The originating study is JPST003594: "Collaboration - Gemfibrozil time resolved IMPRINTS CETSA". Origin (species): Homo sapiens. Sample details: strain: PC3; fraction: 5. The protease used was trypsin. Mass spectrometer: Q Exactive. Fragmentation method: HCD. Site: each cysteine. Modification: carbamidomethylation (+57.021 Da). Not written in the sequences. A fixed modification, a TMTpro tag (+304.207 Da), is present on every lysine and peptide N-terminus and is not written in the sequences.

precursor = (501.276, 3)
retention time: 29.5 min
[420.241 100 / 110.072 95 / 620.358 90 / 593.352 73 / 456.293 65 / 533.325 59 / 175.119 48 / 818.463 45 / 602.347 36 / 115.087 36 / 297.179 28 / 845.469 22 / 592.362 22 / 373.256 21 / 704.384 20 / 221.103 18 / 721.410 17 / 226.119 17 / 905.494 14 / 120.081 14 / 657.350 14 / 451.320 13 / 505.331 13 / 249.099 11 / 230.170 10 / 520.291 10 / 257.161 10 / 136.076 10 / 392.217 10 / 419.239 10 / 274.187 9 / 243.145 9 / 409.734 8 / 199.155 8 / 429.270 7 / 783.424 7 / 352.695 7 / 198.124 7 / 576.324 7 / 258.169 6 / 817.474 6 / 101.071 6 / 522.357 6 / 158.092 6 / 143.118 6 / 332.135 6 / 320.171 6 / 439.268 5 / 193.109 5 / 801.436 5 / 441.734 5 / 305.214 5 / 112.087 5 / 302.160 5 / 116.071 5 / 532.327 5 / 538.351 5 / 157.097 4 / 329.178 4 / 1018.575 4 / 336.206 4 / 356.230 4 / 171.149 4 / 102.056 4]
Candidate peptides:
1. DLSPQHM(ox)VVR	0.99
Formula: C58[13C]7H109N17[15N]2O19S; Monoisotopic mass: 1500.8043 Da; Explained intensity: 76%; Cleavages seen: 8 of 9; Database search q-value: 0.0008; Protein: Histidine--tRNA ligase, mitochondrial (HARS2, P49590); Stretches of unproven order: P4-Q5
Marked peaks: 101.071 (immonium Q) | 110.072 (immonium H) | 112.087 (immonium R-NH3) | 158.092 (y1-NH3) | 175.119 (y1) | 198.124 (int. PQ-CO) | 226.119 (int. PQ) | 257.161 (y2-NH3) | 274.187 (y2) | 297.179 (y5-CH4SO^2) | 305.214 (cleaved tag) | 329.178 (y5^2) | 356.230 (y3-NH3) | 373.256 (y3) | 409.734 (y7-CH4SO^2) | 420.241 (b1) | 441.734 (y7^2) | 456.293 (y4-CH4SO) | 505.331 (a2) | 520.291 (y4) | 533.325 (b2) | 592.362 (a3) | 593.352 (y5-CH4SO) | 602.347 (b3-H2O) | 620.358 (b3) | 657.350 (y5) | 721.410 (y6-CH4SO) | 817.474 (a5) | 818.463 (y7-CH4SO) | 845.469 (b5) | 905.494 (y8-CH4SO) | 1018.575 (y9-CH4SO)